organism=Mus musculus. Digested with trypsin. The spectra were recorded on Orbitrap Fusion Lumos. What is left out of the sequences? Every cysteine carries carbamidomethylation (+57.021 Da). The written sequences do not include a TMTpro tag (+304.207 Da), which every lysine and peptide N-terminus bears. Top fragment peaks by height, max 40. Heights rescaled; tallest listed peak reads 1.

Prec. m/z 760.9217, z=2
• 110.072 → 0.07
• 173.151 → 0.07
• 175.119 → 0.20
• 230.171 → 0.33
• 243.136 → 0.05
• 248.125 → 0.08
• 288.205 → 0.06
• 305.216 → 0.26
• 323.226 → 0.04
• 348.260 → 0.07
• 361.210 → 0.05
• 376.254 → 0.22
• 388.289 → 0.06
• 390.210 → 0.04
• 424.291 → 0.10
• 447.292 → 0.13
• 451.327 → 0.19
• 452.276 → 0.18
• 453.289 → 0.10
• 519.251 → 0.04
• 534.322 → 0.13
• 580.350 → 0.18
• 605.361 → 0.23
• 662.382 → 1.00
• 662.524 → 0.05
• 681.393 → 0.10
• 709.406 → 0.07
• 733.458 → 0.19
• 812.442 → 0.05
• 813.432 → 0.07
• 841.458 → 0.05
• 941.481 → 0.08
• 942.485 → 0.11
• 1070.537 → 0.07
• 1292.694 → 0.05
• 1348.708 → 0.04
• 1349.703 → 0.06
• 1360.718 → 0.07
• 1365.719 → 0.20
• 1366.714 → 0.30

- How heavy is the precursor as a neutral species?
  1519.829 Da, from (m/z − 1.00728) × 2.

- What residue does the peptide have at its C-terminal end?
  K, that is, lysine.

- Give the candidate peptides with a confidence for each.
  1) FQTMEEK | 0.98

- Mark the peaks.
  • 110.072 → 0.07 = unassigned
• 173.151 → 0.07 = unassigned
• 175.119 → 0.20 = unassigned
• 230.171 → 0.33 = unassigned
• 243.136 → 0.05 = unassigned
• 248.125 → 0.08 = unassigned
• 288.205 → 0.06 = unassigned
• 305.216 → 0.26 = whole tag
• 323.226 → 0.04 = unassigned
• 348.260 → 0.07 = unassigned
• 361.210 → 0.05 = unassigned
• 376.254 → 0.22 = unassigned
• 388.289 → 0.06 = unassigned
• 390.210 → 0.04 = unassigned
• 424.291 → 0.10 = a1
• 447.292 → 0.13 = unassigned
• 451.327 → 0.19 = y1
• 452.276 → 0.18 = b1
• 453.289 → 0.10 = unassigned
• 519.251 → 0.04 = unassigned
• 534.322 → 0.13 = unassigned
• 580.350 → 0.18 = b2
• 605.361 → 0.23 = unassigned
• 662.382 → 1.00 = unassigned
• 662.524 → 0.05 = unassigned
• 681.393 → 0.10 = b3
• 709.406 → 0.07 = y3
• 733.458 → 0.19 = unassigned
• 812.442 → 0.05 = b4
• 813.432 → 0.07 = unassigned
• 841.458 → 0.05 = unassigned
• 941.481 → 0.08 = b5
• 942.485 → 0.11 = unassigned
• 1070.537 → 0.07 = b6
• 1292.694 → 0.05 = unassigned
• 1348.708 → 0.04 = unassigned
• 1349.703 → 0.06 = unassigned
• 1360.718 → 0.07 = unassigned
• 1365.719 → 0.20 = unassigned
• 1366.714 → 0.30 = unassigned

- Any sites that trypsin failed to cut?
  No.

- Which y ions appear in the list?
  y1 and y3.

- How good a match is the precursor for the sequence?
  Theoretical m/z 760.9174; mass error +5.7 ppm.

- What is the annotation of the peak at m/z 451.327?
  The ion at m/z 451.327 is y1, corresponding to the last residue (K), charge 1+.